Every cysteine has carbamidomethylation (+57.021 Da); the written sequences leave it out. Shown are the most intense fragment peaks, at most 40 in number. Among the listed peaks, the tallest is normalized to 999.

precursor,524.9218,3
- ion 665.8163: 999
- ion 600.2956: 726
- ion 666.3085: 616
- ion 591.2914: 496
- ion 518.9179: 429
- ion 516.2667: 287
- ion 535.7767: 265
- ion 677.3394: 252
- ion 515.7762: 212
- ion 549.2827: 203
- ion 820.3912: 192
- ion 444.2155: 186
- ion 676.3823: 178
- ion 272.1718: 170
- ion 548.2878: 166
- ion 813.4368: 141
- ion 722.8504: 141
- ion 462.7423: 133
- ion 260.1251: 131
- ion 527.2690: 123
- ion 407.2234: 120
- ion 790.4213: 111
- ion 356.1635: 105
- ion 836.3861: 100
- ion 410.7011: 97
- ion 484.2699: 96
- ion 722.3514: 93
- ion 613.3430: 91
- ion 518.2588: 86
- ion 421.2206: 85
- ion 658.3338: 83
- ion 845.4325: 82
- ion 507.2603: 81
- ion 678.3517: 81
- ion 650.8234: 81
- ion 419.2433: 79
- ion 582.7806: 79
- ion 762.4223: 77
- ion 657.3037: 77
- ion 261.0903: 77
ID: ELMEEQHKEMLR
Confidence in the match: 0.99
Other possibilities: -
Calculated monoisotopic mass: 1571.7436 Da
Matched intensity: 56%
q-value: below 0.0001
Source protein: Uncharacterized protein (MXAN_5749, Q1D0D7)
Residues: 140-151
Labelled peaks: 665.82 = y10 2+ | 600.30 = y9 2+ | 591.29 = y9-H2O 2+ | 518.92 = prec-H2O 3+ | 535.78 = y8 2+ | 444.22 = y10 3+ | 676.38 = y5 | 548.29 = y4 | 813.44 = y6 | 722.85 = y11 2+ isotope | 462.74 = y7-NH3 2+ | 407.22 = y6 2+ | 356.16 = b3-H2O | 722.35 = y11 2+ | 419.24 = y3 | 657.30 = y10-NH3 2+ | 261.09 = int. ME

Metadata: Sample species: Myxococcus xanthus DK 1622. Conditions of this sample: strain: DK1622 background; material: cells. Proteins were subjected to digestion with trypsin. Run on Orbitrap Exploris 480, fragmented with HCD.